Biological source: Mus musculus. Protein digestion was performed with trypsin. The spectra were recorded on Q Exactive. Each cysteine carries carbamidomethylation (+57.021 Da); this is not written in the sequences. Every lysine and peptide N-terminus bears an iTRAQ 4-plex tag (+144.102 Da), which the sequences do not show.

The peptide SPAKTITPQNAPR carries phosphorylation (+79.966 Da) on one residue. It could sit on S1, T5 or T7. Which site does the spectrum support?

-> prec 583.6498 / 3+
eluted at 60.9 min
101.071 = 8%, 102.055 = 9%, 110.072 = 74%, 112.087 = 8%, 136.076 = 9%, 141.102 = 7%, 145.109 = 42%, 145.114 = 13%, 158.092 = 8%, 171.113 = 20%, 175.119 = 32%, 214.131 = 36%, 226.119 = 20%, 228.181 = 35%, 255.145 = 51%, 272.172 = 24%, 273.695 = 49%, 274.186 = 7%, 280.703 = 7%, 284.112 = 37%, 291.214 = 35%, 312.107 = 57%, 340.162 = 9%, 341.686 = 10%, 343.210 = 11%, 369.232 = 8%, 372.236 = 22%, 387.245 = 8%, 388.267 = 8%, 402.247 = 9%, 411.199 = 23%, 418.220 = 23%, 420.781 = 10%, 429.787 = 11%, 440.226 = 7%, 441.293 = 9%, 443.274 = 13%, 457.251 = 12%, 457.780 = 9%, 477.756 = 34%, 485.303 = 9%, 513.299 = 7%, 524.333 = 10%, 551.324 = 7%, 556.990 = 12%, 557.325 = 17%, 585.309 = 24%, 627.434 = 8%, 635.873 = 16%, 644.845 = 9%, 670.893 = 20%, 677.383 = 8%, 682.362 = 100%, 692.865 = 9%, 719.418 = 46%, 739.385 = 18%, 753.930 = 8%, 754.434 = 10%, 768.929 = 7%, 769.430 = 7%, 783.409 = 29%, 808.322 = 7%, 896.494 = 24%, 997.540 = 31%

S1 is the site: S(ph)PAKTITPQNAPR. There is a fit between b1 at 312.107, y12^2 at 719.418 and y9 at 997.540 and S1, and none between b1 at 312.107, y12^2 at 719.418 and y9 at 997.540 and T5. Supporting ion data: b1 at 312.107, y12^2 at 719.418 and y9 at 997.540. Fit: S1, not T7.

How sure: firm
Assignments: y1 175.119 | y2 272.172 | y3 343.210 | y4 457.251 | y5 585.309 | y6 682.362 | y6^2 341.686 | y7 783.409 | y8 896.494 | y9 997.540 | y11^2 670.893 | y12^2 719.418 | b1 312.107 | b11^2 739.385 | y1-NH3 158.092 | y2-NH3 255.145 | y4-NH3 440.226 | b5-H2O^2 418.220 | b7-H3PO4^2 485.303 | a1 284.112 | int(PQ) 226.119 | int(PQN) 340.162 | int(PQNA) 411.199 | int(PAK) 441.293 | Q immonium 101.071 | R-NH3 immonium 112.087 | whole tag 145.109